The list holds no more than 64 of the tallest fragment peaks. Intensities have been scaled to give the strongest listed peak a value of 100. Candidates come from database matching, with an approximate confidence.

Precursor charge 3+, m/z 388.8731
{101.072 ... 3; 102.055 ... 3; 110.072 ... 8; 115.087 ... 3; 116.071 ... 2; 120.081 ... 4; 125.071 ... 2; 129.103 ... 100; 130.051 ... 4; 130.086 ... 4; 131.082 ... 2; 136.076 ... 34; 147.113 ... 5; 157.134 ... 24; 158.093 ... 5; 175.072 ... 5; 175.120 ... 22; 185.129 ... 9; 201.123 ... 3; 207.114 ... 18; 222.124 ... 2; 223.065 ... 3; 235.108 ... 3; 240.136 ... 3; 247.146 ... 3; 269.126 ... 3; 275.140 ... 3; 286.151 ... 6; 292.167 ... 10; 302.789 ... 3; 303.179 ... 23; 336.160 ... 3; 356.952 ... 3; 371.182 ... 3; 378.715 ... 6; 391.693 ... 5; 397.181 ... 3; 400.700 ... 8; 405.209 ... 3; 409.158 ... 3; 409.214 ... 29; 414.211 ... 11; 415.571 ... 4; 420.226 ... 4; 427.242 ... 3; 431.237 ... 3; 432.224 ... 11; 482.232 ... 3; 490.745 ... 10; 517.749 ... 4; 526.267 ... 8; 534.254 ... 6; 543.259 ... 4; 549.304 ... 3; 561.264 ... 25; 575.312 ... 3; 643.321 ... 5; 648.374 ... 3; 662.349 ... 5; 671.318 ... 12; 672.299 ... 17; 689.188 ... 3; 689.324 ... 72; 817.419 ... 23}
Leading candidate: LAYKQEEQR (0.99)
Modifications: none | Error: +3.4 ppm | Share of listed intensity explained: 64% | Neutral mass: 1163.597 Da
Peak assignments: 175.120 (y1); 303.179 (y2); 432.224 (y3); 561.264 (y4); 689.324 (y5); 817.419 (y6); 409.214 (y6++); 490.745 (y7++); 526.267 (y8++); 185.129 (b2); 158.093 (y1-NH3); 286.151 (y2-NH3); 414.211 (y3-H2O); 543.259 (y4-H2O); 671.318 (y5-H2O); 672.299 (y5-NH3); 336.160 (y5-H2O++); 400.700 (y6-NH3++); 482.232 (y7-NH3++); 517.749 (y8-NH3++); 157.134 (a2); 207.114 (int. AY-CO); 235.108 (int. AY); 292.167 (int. YK); 420.226 (int. YKQ); 101.072 (Q immonium); 102.055 (E immonium); 136.076 (Y immonium)

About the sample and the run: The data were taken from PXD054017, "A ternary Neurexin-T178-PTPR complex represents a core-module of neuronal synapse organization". The study's record names Mus musculus and Rattus norvegicus. Digest: trypsin. The fragmentation method was HCD.